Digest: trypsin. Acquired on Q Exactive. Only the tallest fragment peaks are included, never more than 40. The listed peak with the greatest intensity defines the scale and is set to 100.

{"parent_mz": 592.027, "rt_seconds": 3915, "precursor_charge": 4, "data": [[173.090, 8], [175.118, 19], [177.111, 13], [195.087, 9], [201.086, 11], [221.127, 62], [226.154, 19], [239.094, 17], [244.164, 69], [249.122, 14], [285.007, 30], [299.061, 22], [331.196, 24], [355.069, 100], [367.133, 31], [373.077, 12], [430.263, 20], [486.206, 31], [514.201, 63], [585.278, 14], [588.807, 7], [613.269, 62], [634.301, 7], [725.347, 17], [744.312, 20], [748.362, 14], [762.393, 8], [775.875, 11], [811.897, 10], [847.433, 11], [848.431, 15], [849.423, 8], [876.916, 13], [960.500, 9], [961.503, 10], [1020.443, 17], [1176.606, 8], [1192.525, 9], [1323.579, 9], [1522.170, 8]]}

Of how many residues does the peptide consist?
21 amino acid residues.

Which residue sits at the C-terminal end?
The residue is lysine (K).

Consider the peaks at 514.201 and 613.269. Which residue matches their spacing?
The spacing comes out at 99.068. That corresponds to valine (V), residue mass 99.068.

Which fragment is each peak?
244.16 = y2, 331.20 = y3, 430.26 = y4, 725.35 = y12^2+, 775.88 = y13^2+, 876.92 = y15^2+, 195.09 = b2, 367.13 = b4, 514.20 = b5, 613.27 = b6, 744.31 = b7, 226.15 = y2-H2O, 486.21 = a5, 585.28 = a6

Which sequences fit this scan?
HGGDFVMATPDRIEYMDVSPK (0.99)

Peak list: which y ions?
y2, y3, y4, y12, y13 and y15.

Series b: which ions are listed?
b2, b4, b5, b6 and b7.

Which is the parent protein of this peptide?
DNA-directed RNA polymerase subunit beta (rpoB, A0A0K2GAJ6), residues 645 to 665.